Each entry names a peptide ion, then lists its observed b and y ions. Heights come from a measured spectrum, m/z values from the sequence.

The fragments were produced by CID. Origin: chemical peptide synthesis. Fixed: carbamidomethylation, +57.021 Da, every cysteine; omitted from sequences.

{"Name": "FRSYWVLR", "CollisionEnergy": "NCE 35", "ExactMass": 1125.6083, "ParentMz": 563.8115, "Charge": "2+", "data": [[175.119, 230, "y1+"], [287.179, 330, "y4++"], [288.203, 110, "y2+"], [304.177, 180, "b2+"], [370.679, 50, "b5++"], [387.271, 100, "y3+"], [391.209, 40, "b3+"], [420.214, 30, "b6++"], [476.756, 10, "b7++"], [490.277, 110, "y7++"], [554.272, 330, "b4+"], [573.351, 160, "y4+"], [736.414, 230, "y5+"], [740.352, 190, "b5+"], [823.446, 1000, "y6+"], [839.420, 540, "b6+"], [952.504, 660, "b7+"]]}

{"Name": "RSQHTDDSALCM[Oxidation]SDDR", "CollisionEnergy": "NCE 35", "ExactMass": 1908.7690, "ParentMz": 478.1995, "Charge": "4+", "data": [[170.424, 22, "b4+++"], [175.119, 22, "y1+"], [186.603, 11, "b3++"], [290.146, 65, "y2+"], [320.124, 152, "y5++"], [363.170, 22, "b6++"], [371.176, 239, "b10+++"], [400.139, 359, "y6++"], [405.173, 87, "y3+"], [420.683, 65, "b7++"], [424.519, 500, "b11+++"], [456.681, 130, "y7++"], [464.199, 76, "b8++"], [492.205, 326, "y4+"], [499.718, 717, "b9++"], [502.542, 87, "b13+++"], [509.258, 22, "b4+"], [540.884, 43, "b14+++"], [556.260, 1000, "b10++"], [579.226, 22, "b15+++"], [585.230, 33, "y15+++"], [593.229, 22, "y10++"], [610.306, 22, "b5+"], [636.275, 217, "b11++"], [639.240, 380, "y5+"], [709.793, 43, "b12++"], [769.796, 54, "y13++"], [799.271, 65, "y6+"], [998.429, 11, "b9+"]]}

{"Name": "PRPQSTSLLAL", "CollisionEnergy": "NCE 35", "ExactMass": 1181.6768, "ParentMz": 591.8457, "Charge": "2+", "data": [[203.139, 40, "y2+"], [254.161, 60, "b2+"], [316.223, 20, "y3+"], [434.238, 180, "b8++"], [479.272, 50, "b4+"], [490.780, 630, "b9++"], [516.339, 20, "y5+"], [526.298, 1000, "b10++"], [566.305, 20, "b5+"], [667.352, 30, "b6+"], [754.384, 20, "b7+"], [867.468, 130, "b8+"], [929.530, 60, "y9+"], [980.552, 160, "b9+"], [1051.589, 30, "b10+"]]}

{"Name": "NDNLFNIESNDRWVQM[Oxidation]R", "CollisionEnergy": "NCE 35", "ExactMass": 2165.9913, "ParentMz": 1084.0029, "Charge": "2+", "data": [[457.204, 21, "b4+"], [604.273, 42, "b5+"], [716.826, 10, "b12++"], [718.315, 21, "b6+"], [725.349, 10, "y11++"], [735.361, 62, "y5+"], [782.370, 21, "y12++"], [809.866, 10, "b13++"], [831.400, 52, "b7+"], [855.904, 31, "y13++"], [891.462, 260, "y6+"], [912.446, 31, "y14++"], [960.442, 115, "b8+"], [969.468, 1000, "y15++"], [1026.981, 31, "y16++"], [1047.474, 31, "b9+"], [1207.564, 73, "y9+"], [1276.544, 135, "b11+"], [1432.645, 42, "b12+"], [1618.724, 10, "b13+"], [1717.793, 21, "b14+"]]}

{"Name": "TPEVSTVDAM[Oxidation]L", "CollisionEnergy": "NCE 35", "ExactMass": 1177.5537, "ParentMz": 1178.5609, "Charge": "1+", "data": [[427.219, 116, "b4+"], [465.201, 35, "y4+"], [514.251, 93, "b5+"], [564.270, 47, "y5+"], [615.298, 116, "b6+"], [665.317, 140, "y6+"], [714.367, 430, "b7+"], [752.349, 244, "y7+"], [829.394, 1000, "b8+"], [851.418, 151, "y8+"], [900.431, 558, "b9+"], [980.461, 81, "y9+"], [1047.466, 826, "b10+"], [1077.513, 47, "y10+"]]}

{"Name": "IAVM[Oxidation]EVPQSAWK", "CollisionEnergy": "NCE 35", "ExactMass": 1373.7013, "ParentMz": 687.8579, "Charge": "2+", "data": [[284.197, 40, "b3+"], [333.192, 60, "y2+"], [358.690, 30, "y6++"], [404.229, 110, "y3+"], [408.224, 30, "y7++"], [431.232, 60, "b4+"], [491.261, 80, "y4+"], [546.263, 160, "y9++"], [560.275, 120, "b5+"], [595.797, 450, "y10++"], [619.320, 40, "y5+"], [631.316, 170, "y11++"], [659.343, 560, "b6+"], [716.373, 1000, "y6+"], [815.441, 190, "y7+"], [884.455, 30, "b8+"], [944.484, 220, "y8+"], [971.487, 50, "b9+"], [1042.524, 80, "b10+"], [1091.519, 150, "y9+"], [1190.587, 20, "y10+"], [1228.603, 90, "b11+"]]}

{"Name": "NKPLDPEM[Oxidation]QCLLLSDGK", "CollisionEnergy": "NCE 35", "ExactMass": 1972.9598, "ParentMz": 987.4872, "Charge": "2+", "data": [[319.161, 10, "y3+"], [406.193, 70, "y4+"], [453.282, 20, "b4+"], [519.277, 70, "y5+"], [568.309, 400, "b5+"], [632.361, 60, "y6+"], [671.810, 20, "b11++"], [703.836, 80, "y12++"], [728.352, 20, "b12++"], [745.445, 30, "y7+"], [761.350, 70, "y13++"], [784.894, 40, "b13++"], [794.404, 30, "b7+"], [866.418, 820, "y15++"], [885.924, 60, "b15++"], [905.476, 30, "y8+"], [914.434, 20, "b16++"], [930.466, 60, "y16++"], [941.440, 20, "b8+"], [1033.535, 20, "y9+"], [1180.570, 50, "y10+"], [1309.613, 10, "y11+"], [1342.613, 260, "b11+"], [1406.665, 1000, "y12+"], [1455.697, 50, "b12+"], [1521.692, 90, "y13+"], [1568.781, 80, "b13+"], [1634.776, 10, "y14+"], [1655.813, 10, "b14+"], [1731.829, 180, "y15+"], [1770.840, 60, "b15+"]]}

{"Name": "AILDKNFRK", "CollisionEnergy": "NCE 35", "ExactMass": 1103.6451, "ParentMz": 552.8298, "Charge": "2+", "data": [[185.128, 167, "b2+"], [298.213, 61, "b3+"], [303.214, 30, "y2+"], [346.714, 212, "y5++"], [404.227, 136, "y6++"], [413.239, 167, "b4+"], [450.282, 76, "y3+"], [460.769, 1000, "y7++"], [479.777, 333, "b8++"], [517.311, 136, "y8++"], [541.334, 91, "b5+"], [564.325, 348, "y4+"], [655.377, 45, "b6+"], [692.420, 485, "y5+"], [807.447, 333, "y6+"], [920.531, 242, "y7+"], [958.547, 76, "b8+"]]}

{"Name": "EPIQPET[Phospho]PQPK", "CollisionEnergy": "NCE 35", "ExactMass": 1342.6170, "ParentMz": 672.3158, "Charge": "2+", "data": [[244.166, 50, "y2+"], [340.187, 20, "b3+"], [468.245, 40, "b4+"], [469.277, 120, "y4+"], [502.726, 50, "y8++"], [559.268, 50, "y9++"], [650.291, 100, "y5+"], [779.333, 30, "y6+"], [876.386, 1000, "y7+"], [1100.466, 20, "b9+"]]}

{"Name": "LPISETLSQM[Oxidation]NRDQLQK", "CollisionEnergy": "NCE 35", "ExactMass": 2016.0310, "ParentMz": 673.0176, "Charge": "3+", "data": [[211.144, 43, "b2+"], [324.228, 22, "b3+"], [411.260, 11, "b4+"], [516.314, 43, "y4+"], [524.764, 11, "y8++"], [540.303, 22, "b5+"], [588.793, 22, "y9++"], [631.341, 22, "y5+"], [632.309, 107, "y10++"], [641.350, 97, "b6+"], [688.851, 65, "y11++"], [739.375, 172, "y12++"], [751.369, 65, "b13++"], [754.435, 11, "b7+"], [803.896, 215, "y13++"], [815.399, 140, "b14++"], [847.412, 1000, "y14++"], [871.941, 129, "b15++"], [903.954, 720, "y15++"], [935.970, 43, "b16++"], [952.481, 204, "y16++"]]}